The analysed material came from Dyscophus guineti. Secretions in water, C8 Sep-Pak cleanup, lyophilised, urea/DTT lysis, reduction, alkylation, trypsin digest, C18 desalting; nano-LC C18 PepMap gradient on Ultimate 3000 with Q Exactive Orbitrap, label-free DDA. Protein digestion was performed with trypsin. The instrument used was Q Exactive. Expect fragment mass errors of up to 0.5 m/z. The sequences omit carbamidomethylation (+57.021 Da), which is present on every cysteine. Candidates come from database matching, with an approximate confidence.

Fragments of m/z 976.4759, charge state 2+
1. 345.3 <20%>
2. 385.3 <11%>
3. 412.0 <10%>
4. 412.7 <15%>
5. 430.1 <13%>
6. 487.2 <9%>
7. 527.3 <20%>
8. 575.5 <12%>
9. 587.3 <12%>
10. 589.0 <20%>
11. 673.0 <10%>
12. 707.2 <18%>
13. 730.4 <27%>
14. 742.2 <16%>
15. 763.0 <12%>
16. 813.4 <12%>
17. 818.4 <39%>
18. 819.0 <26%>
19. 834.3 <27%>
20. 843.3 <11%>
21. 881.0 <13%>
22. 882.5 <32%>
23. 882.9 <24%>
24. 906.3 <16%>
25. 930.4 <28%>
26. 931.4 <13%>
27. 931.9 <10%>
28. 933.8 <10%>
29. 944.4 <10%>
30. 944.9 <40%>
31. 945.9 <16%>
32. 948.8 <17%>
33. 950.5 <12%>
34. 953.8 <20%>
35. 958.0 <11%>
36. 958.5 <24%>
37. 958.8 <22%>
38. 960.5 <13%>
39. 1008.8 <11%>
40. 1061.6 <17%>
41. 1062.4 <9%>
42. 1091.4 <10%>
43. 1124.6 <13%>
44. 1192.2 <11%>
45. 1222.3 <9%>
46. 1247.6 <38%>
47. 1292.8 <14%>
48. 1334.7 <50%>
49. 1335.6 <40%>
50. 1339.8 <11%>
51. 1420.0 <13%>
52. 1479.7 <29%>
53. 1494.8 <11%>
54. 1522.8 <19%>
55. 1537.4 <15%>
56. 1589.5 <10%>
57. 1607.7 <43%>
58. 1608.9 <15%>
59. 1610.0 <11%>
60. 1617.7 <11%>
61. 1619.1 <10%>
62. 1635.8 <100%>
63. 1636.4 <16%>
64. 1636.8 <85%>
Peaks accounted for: 345.3 -> y3 +PTK, 730.4 -> y8, 1061.6 -> y11 +MSI, 1247.6 -> y12 +W, 1334.7 -> y13 +S, 1522.8 -> y15 +GM, 1635.8 -> y16 +P(ox), 818.4 -> y16^2, 882.5 -> y17^2 +K, 430.1 -> b4, 487.2 -> b5 +G, 1479.7 -> b14, 1607.7 -> b16 +GA, 1617.7 -> y16-18, 1091.4 -> b10-18, 1335.6 -> y13+i, 1608.9 -> b16+i
Ranking:
* GMKP(ox)GMSWMSIGSLGAPTK: 65%
* GMKPGM(ox)SWMSIGSLGAPTK: 35%
Protein: PRIT domain-containing protein (A0AAU7BBB6); Neutral mass: 1950.937 Da